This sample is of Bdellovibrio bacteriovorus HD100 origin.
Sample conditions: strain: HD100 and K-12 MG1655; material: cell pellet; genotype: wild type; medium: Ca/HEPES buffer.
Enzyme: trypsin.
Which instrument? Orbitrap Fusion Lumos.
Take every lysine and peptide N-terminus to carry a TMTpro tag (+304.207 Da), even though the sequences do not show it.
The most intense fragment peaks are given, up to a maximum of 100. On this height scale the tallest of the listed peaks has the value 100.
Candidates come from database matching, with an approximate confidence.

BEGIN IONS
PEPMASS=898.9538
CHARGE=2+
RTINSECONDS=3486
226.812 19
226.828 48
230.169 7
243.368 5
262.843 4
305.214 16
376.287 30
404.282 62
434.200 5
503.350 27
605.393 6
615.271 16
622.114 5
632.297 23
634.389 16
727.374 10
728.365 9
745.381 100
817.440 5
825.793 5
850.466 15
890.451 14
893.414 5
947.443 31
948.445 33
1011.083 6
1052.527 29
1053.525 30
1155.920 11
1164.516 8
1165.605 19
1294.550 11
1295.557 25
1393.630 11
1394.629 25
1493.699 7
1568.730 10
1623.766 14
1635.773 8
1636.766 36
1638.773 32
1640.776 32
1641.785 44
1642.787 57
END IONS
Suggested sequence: VVMTDSDLPTGSDR
Match probability: 0.99
Monoisotopic mass: 1795.8947 Da
Explained intensity: 54%
Bond coverage: 7 of 13
Protein match: 3-deoxy-manno-octulosonate cytidylyltransferase (kdsB, Q6MPP1)
Position in protein: 66-79
Taxon: Bdellovibrio bacteriovorus
Precursor neutral mass: 1795.893 Da
Residues whose order the peaks leave open: T4-D5, S6-D7, P9-T10, G11-R14
Fragment annotation: y4 at 434.200 | y6 +PT at 632.297 | y7 +L at 745.381 | y9 +SD at 947.443 | y12 +MTD at 1294.550 | y13 +V at 1393.630 | b1 +V at 404.282 | b2 +V at 503.350 | b3 +M at 634.389 | b5 +TD at 850.466 | b7 +SD at 1052.527 | b8 +L at 1165.605 | y6-NH3 at 615.271 | y7-H2O at 727.374 | y7-NH3 at 728.365 | a1 at 376.287 | parent-NH3++ at 890.451 | cleaved tag at 305.214 | y9 iso1 at 948.445 | b7 iso1 at 1053.525